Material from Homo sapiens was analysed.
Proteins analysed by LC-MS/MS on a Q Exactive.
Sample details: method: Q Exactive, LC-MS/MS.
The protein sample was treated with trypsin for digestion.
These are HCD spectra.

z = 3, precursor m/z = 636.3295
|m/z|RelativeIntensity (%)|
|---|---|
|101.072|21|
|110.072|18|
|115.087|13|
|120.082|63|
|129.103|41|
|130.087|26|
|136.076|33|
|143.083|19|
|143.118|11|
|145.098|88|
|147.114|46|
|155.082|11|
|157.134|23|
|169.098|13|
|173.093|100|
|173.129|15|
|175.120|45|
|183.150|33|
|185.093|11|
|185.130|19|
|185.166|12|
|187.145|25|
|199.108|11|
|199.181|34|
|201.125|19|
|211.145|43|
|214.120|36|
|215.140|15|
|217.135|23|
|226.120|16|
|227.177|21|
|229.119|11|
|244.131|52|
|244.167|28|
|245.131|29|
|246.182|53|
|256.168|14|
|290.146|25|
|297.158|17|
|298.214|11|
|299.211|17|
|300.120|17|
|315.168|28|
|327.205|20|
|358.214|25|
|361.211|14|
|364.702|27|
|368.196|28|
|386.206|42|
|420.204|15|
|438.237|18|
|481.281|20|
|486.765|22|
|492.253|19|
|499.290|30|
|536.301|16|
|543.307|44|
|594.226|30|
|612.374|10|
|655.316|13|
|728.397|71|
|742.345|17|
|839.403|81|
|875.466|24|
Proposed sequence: TAAAAIILN[Deamidated]NNPSYMDVK
ID confidence: outside chance
Runners-up: TAAAAIILNN[Deamidated]NPSYMDVK - outside chance; TAAAAIILNNN[Deamidated]PSYMDVK - outside chance
The fragments leave the site open.
From protein: Microsomal triglyceride transfer protein large subunit (MTTP, P55157)
Residues: 541-558
Protein's organism: Homo sapiens
Observed mass: 1905.967 Da
Fragment matches, taking the likeliest candidate: {"y1": 147.114, "y2": 246.182, "y3": 361.211, "y4": 492.253, "y5": 655.316, "y6": 742.345, "y7": 839.403, "y7^2": 420.204, "b2": 173.093, "b3": 244.131, "b4": 315.168, "b5": 386.206, "b6": 499.290, "b7": 612.374, "y1-H2O": 129.103, "y1-NH3": 130.087, "b2-H2O": 155.082, "b3-H2O": 226.120, "b4-H2O": 297.158, "b5-H2O": 368.196, "b6-H2O": 481.281, "a2": 145.098, "int(AA-CO)": 115.087, "int(AA)": 143.083, "int(AI-CO)": 157.134, "int(PS)": 185.093, "int(AI)": 185.130, "int(II-CO)": 199.181, "int(LN[Deamidated]-CO)": 201.125, "int(AAA)": 214.120, "int(II)": 227.177, "int(LN[Deamidated])": 229.119, "int(AAI)": 256.168, "int(AII)": 298.214, "int(AAAI)": 327.205, "int(PSYMD)": 594.226, "immonium Y": 136.076}